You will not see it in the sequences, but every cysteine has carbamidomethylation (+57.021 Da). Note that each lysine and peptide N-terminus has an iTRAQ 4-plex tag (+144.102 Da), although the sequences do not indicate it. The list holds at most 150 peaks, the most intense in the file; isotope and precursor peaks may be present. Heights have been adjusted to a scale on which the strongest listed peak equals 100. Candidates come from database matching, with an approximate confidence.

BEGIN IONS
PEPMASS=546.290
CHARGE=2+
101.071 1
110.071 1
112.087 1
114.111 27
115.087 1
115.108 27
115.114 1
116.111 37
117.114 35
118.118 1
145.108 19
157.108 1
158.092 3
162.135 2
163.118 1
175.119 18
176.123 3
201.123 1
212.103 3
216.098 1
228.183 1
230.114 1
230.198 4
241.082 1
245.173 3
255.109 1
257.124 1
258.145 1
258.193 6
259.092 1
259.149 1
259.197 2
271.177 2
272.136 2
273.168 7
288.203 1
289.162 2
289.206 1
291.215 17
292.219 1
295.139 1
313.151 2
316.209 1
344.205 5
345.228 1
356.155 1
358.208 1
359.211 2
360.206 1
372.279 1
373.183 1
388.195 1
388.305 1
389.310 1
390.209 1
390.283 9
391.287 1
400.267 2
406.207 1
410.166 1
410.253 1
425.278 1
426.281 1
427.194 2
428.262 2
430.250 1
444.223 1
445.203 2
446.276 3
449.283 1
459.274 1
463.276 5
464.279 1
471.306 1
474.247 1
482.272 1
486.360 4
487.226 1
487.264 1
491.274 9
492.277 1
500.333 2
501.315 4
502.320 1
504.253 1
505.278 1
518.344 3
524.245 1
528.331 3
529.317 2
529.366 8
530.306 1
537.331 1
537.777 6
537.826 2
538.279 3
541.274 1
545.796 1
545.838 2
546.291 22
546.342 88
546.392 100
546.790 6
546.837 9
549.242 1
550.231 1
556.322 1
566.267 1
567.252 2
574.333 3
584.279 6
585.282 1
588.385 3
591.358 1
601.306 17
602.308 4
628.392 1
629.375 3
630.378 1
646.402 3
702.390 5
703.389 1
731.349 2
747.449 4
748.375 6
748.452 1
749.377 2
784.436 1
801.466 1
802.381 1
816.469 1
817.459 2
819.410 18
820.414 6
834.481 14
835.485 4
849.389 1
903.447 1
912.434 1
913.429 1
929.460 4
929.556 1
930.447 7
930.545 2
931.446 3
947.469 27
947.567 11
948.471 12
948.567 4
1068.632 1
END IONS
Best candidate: QAFPNTNR
Probability correct: 99%
Explained intensity: 42%
Bonds covered: 7 of 7
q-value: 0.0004
Source protein: Elongation factor 1-gamma (Eef1g, Q9D8N0)
Protein positions: 182-189
Species: Mus musculus
Measured neutral mass: 1090.565 Da
Order taken from the database: none
Fragment assignments: 175.119 -> y1; 289.162 -> y2; 390.209 -> y3; 504.253 -> y4; 601.306 -> y5; 748.375 -> y6; 819.410 -> y7; 273.168 -> b1; 344.205 -> b2; 491.274 -> b3; 157.108 -> y1-H2O; 158.092 -> y1-NH3; 272.136 -> y2-NH3; 373.183 -> y3-NH3; 487.226 -> y4-NH3; 584.279 -> y5-NH3; 731.349 -> y6-NH3; 802.381 -> y7-NH3; 474.247 -> b3-NH3; 245.173 -> a1; 316.209 -> a2; 463.276 -> a3; 537.777 -> prec-NH3^2+; 546.291 -> prec^2+; 295.139 -> int PNT-H2O; 313.151 -> int PNT; 427.194 -> int PNTN; 101.071 -> immonium Q; 112.087 -> immonium R-NH3; 145.108 -> cleaved tag; 114.111 -> reporter ion; 115.108 -> reporter ion; 115.114 -> reporter ion; 116.111 -> reporter ion; 117.114 -> reporter ion; 118.118 -> reporter ion isotope; 176.123 -> y1 isotope; 464.279 -> a3 isotope; 492.277 -> b3 isotope; 538.279 -> prec-NH3^2+ isotope; 546.790 -> prec^2+ isotope; 585.282 -> y5-NH3 isotope; 602.308 -> y5 isotope; 749.377 -> y6 isotope; 820.414 -> y7 isotope

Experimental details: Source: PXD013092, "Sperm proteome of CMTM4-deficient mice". Species sampled: Mus musculus. Experimental condition: material: sperm; itraq mix: Cmtm4 knockout and wild type. Protease for the digest: trypsin. The spectra were recorded on Q Exactive.